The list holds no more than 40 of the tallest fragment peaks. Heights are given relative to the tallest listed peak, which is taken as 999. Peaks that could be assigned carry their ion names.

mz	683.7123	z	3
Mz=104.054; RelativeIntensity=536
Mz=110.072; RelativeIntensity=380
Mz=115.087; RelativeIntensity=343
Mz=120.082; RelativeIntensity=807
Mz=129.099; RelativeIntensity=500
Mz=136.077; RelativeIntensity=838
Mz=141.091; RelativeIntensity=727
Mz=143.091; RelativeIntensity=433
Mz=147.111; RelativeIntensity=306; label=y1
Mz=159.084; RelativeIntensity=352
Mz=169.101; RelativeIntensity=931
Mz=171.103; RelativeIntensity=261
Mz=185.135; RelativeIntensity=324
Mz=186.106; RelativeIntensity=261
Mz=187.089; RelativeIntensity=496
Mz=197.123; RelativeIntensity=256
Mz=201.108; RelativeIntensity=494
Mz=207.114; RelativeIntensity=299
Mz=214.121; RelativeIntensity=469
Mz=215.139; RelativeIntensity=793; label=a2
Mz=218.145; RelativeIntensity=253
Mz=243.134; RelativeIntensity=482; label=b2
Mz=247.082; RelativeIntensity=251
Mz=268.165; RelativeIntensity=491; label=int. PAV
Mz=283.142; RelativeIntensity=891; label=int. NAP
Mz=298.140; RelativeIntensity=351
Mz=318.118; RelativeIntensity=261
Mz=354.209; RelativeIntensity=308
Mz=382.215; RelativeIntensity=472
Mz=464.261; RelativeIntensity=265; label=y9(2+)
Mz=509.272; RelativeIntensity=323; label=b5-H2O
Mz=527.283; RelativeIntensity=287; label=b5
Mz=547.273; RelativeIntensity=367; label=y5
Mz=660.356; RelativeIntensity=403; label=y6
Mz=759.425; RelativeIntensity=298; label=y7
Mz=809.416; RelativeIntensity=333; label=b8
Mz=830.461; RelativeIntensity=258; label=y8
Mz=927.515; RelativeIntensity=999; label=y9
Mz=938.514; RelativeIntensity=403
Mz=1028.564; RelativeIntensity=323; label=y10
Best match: ELVNAPANVLTPAVLAEEAK, confident
Formula: C91H153N23O30; Mass error: -0.1 ppm; Share of listed intensity explained: 38%; Cleavages seen: 10 of 19; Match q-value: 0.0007; Neutral mass: 2048.115 Da

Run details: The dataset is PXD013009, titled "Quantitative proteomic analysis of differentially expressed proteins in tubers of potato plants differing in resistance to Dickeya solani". Taxon: Solanum tuberosum. Experimental condition: material: tuber tissue. The protein sample was treated with trypsin for digestion. Instrument: Q Exactive.